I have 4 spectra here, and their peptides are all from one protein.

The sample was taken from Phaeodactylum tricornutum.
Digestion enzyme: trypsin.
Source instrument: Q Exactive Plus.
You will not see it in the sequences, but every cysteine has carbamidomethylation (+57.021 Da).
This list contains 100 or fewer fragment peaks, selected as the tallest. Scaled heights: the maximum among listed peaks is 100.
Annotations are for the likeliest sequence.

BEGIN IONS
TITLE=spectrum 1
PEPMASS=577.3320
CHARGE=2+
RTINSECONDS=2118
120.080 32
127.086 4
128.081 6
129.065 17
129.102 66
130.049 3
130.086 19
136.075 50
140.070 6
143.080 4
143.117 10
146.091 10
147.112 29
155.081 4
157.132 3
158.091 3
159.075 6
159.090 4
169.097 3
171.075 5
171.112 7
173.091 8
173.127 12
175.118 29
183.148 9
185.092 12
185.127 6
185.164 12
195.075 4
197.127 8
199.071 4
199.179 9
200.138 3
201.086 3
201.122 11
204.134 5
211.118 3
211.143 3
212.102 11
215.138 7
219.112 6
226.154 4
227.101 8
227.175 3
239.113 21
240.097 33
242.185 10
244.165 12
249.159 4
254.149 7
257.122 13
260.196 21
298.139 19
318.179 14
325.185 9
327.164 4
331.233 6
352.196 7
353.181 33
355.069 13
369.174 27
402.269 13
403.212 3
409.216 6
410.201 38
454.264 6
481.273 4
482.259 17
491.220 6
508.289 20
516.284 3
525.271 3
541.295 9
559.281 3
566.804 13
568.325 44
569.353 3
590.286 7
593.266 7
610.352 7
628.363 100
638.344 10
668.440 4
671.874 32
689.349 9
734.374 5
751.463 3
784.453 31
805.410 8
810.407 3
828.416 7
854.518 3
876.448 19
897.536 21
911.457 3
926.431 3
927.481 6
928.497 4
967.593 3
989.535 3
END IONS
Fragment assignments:
| m/z | ion |
|---|---|
| 129.10 | y1-H2O |
| 130.09 | y1-NH3 |
| 143.08 | AA internal |
| 143.12 | LG-CO internal |
| 147.11 | y1 |
| 157.13 | AI-CO internal |
| 171.11 | LG internal |
| 173.09 | EA-CO internal |
| 185.13 | AI internal |
| 197.13 | VP internal |
| 201.09 | EA internal |
| 227.10 | PE internal |
| 239.11 | b2-H2O |
| 240.10 | b2-NH3 |
| 242.19 | y2-H2O |
| 254.15 | GVP internal |
| 257.12 | b2 |
| 260.20 | y2 |
| 298.14 | PEA internal |
| 331.23 | y3 |
| 352.20 | b3-H2O |
| 353.18 | b3-NH3 |
| 369.17 | PEAA internal |
| 402.27 | y4 |
| 409.22 | b4-H2O |
| 410.20 | b4-NH3 |
| 482.26 | PEAAI internal |
| 508.29 | b5-H2O |
| 568.33 | prec-H2O^2 |
| 610.35 | y6-H2O |
| 628.36 | y6 |
| 734.37 | b7-H2O |
| 784.45 | y8 |
| 805.41 | b8-H2O |
| 876.45 | b9-H2O |
| 897.54 | y9 |
| 989.54 | b10-H2O |
Potential peptides:
1. QQLGVPEAAIK (prob. 99%)

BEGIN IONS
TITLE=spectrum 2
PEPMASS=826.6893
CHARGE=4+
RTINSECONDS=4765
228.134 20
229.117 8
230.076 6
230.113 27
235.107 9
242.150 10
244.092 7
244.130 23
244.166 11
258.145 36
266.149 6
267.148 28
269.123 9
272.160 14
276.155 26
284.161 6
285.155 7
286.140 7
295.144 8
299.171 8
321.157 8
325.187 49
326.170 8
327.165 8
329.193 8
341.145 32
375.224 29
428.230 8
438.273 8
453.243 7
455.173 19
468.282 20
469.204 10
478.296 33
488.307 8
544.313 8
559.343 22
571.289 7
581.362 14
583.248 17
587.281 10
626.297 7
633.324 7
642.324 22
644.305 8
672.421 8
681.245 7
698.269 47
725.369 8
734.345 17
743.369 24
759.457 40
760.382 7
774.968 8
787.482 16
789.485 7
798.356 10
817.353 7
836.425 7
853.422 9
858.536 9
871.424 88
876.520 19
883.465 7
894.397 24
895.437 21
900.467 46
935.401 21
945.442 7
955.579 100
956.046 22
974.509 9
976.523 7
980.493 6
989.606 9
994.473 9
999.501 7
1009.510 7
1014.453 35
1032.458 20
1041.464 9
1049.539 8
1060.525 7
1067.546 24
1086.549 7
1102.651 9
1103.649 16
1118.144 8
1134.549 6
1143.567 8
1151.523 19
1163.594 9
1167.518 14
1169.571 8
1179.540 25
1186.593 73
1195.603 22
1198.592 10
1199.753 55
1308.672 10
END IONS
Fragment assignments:
| m/z | ion |
|---|---|
| 230.11 | b3 |
| 244.09 | DGA internal |
| 258.15 | y2-H2O |
| 266.15 | PVS-H2O internal |
| 272.16 | SLA internal |
| 276.16 | y2 |
| 284.16 | PVS internal |
| 285.16 | GVQ internal |
| 299.17 | a4 |
| 325.19 | VQP internal |
| 327.17 | b4 |
| 341.15 | PQD internal |
| 375.22 | y3 |
| 438.27 | PVQI internal |
| 453.24 | QPVQ internal |
| 468.28 | PVSLA internal |
| 469.20 | PQDGA internal |
| 478.30 | y9^2 |
| 488.31 | y4 |
| 559.34 | y5 |
| 581.36 | PVSLAI internal |
| 583.25 | PQDGAN internal |
| 587.28 | b6 |
| 626.30 | b7-H2O |
| 642.32 | PPYGVQ internal |
| 644.31 | b7 |
| 672.42 | y6 |
| 725.37 | b8-H2O |
| 743.37 | b8 |
| 759.46 | y7 |
| 853.42 | b9-H2O |
| 858.54 | y8 |
| 871.42 | b9 |
| 900.47 | y17^2 |
| 955.58 | y9 |
| 1049.54 | b11-H2O |
| 1067.55 | b11 |
| 1102.65 | y10 |
| 1195.60 | b12 |
| 1308.67 | b13 |
Potential peptides:
1. TAGPPYGVQPVQIPVPQDGANDFPVSLAIVEK (prob. 99%)
Likely interfering peptide: FFCPLISPFVTVVK, 2+, precursor 827.45. Ions: b2 295.14, b3 455.17, y7 789.49, y8 876.52, y9 989.61

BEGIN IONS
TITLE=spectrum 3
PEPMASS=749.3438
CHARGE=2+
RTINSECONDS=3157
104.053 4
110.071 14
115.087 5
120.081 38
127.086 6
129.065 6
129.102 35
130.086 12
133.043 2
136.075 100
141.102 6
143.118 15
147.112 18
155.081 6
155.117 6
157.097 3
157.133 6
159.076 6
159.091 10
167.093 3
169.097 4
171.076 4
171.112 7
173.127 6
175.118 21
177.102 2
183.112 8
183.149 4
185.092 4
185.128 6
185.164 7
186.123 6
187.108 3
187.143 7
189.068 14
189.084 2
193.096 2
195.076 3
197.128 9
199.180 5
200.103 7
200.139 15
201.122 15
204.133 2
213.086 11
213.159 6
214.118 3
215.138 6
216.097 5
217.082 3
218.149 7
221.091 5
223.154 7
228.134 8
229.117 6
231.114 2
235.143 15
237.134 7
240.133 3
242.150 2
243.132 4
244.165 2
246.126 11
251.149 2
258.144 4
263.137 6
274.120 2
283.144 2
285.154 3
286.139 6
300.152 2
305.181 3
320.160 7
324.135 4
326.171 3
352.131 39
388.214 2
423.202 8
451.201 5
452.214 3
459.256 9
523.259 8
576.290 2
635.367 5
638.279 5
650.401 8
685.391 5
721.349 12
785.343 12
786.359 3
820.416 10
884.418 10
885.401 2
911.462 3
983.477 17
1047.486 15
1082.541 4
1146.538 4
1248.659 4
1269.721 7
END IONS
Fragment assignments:
| m/z | ion |
|---|---|
| 104.05 | imm M |
| 120.08 | imm F |
| 129.10 | y1-H2O |
| 130.09 | y1-NH3 |
| 136.08 | imm Y |
| 147.11 | y1 |
| 189.07 | b2 |
| 200.14 | y2-H2O |
| 201.12 | y2-NH3 |
| 218.15 | y2 |
| 305.18 | y3 |
| 320.16 | GYV internal |
| 324.14 | a3 |
| 352.13 | b3 |
| 423.20 | a4 |
| 451.20 | b4 |
| 452.21 | y4 |
| 459.26 | y5-CH4SO |
| 523.26 | y5 |
| 638.28 | y6 |
| 721.35 | y7-CH4SO |
| 785.34 | y7 |
| 820.42 | y8-CH4SO |
| 884.42 | y8 |
| 983.48 | y9-CH4SO |
| 1047.49 | y9 |
| 1082.54 | y10-CH4SO |
| 1146.54 | y10 |
Potential peptides:
1. MGYVYVFDAM[Oxidation]SAK (prob. 99%)

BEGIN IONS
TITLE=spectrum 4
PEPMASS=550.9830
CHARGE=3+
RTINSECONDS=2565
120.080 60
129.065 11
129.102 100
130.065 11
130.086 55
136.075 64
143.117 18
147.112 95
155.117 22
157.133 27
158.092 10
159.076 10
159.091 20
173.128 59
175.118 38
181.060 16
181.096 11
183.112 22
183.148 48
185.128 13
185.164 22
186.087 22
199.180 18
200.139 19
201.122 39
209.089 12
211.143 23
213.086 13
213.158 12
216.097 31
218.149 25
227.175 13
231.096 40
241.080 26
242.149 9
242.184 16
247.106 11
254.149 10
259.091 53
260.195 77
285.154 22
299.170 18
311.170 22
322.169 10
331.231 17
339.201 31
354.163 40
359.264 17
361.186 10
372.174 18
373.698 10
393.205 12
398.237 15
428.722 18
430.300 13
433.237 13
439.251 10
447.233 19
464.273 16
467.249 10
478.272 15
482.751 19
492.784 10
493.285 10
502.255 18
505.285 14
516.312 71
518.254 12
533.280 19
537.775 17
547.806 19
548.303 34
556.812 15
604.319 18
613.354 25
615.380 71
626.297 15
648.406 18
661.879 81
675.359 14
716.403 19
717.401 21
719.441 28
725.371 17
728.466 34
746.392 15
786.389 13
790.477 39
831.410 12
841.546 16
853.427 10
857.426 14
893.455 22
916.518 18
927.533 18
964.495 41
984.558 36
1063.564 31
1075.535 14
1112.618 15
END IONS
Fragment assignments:
| m/z | ion |
|---|---|
| 120.08 | imm F |
| 129.10 | y1-H2O |
| 130.09 | y1-NH3 |
| 147.11 | y1 |
| 173.13 | a2 |
| 183.11 | b2-H2O |
| 201.12 | b2 |
| 242.18 | y2-H2O |
| 260.20 | y2 |
| 299.17 | LQG internal |
| 311.17 | b3-H2O |
| 339.20 | QPL internal |
| 359.26 | y3 |
| 361.19 | AAAF internal |
| 430.30 | y4 |
| 464.27 | y9^2 |
| 492.78 | y10^2 |
| 493.29 | y10^2 M+1 |
| 533.28 | PLQGH internal |
| 548.30 | y11-NH3^2 |
| 556.81 | y11^2 |
| 604.32 | PLQGHA internal |
| 613.35 | y12^2 |
| 648.41 | y6 |
| 661.88 | y13^2 |
| 717.40 | y14-NH3^2 |
| 719.44 | y7 |
| 790.48 | y8 |
| 927.53 | y9 |
| 984.56 | y10 |
| 1112.62 | y11 |
Potential peptides:
1. LSQPLQGHAAAFAVLK (prob. 99%)

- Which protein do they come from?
  Clathrin heavy chain linker core motif domain-containing protein (PTTT1_LOCUS16091, A0A8J9S407).

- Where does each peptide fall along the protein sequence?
  QQLGVPEAAIK (2-12), LSQPLQGHAAAFAVLK (174-189), TAGPPYGVQPVQIPVPQDGANDFPVSLAIVEK (223-254), MGYVYVFDAMSAK (264-276).

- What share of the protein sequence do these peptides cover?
  Out of 521 residues, 72; that is 14%.